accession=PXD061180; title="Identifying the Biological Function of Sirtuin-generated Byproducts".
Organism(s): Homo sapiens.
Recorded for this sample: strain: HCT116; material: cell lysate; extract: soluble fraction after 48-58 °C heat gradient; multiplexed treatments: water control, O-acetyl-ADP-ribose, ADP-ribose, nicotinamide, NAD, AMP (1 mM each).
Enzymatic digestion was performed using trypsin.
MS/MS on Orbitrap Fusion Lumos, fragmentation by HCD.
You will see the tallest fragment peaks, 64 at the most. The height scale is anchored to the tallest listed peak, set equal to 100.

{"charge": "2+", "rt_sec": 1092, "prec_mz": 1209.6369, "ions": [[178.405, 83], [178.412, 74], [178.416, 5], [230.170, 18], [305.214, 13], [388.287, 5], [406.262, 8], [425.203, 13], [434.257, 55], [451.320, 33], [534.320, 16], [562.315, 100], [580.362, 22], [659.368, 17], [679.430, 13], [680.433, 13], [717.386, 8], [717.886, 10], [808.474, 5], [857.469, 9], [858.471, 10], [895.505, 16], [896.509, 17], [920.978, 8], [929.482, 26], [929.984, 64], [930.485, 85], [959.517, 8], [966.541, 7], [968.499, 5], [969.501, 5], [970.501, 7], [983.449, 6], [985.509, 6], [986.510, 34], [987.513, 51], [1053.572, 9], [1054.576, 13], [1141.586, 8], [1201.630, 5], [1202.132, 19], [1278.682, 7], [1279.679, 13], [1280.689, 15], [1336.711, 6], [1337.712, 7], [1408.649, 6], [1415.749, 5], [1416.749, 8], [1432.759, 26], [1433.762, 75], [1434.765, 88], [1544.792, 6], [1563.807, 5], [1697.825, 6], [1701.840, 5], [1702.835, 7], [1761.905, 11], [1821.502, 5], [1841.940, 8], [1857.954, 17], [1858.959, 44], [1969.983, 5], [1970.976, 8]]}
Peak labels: 451.320 is y1 +K[+304.2071]; 580.362 is y2 +E; 679.430 is y3 +V; 808.474 is y4 +E; 895.505 is y5 +S; 966.541 is y6 +A; 1053.572 is y7 +S; 1278.682 is y9 +PQ; 1432.759 is y11 +PG; 434.257 is b1 +[+304.2071]-E; 562.315 is b2 +Q; 659.368 is b3 +P; 857.469 is b5 +PT; 986.510 is b6 +E; 968.499 is b6-H2O; 406.262 is a1; 534.320 is a2; 425.203 is internal PPTE; 305.214 is intact tag; 896.509 is y5 M+1; 969.501 is b6-H2O M+1
Top hit: [+304.2071]-EQPPTEPGPQSASEVEK[+304.2071]
Certainty: almost certain, 99%
PTMs: a TMTpro tag on the N-terminus and a TMTpro tag on K17
Monoisotopic mass: 2417.2571 Da
Error: +0.9 ppm
Explained intensity: 33%
Bonds covered: 13 of 16
Species: Homo sapiens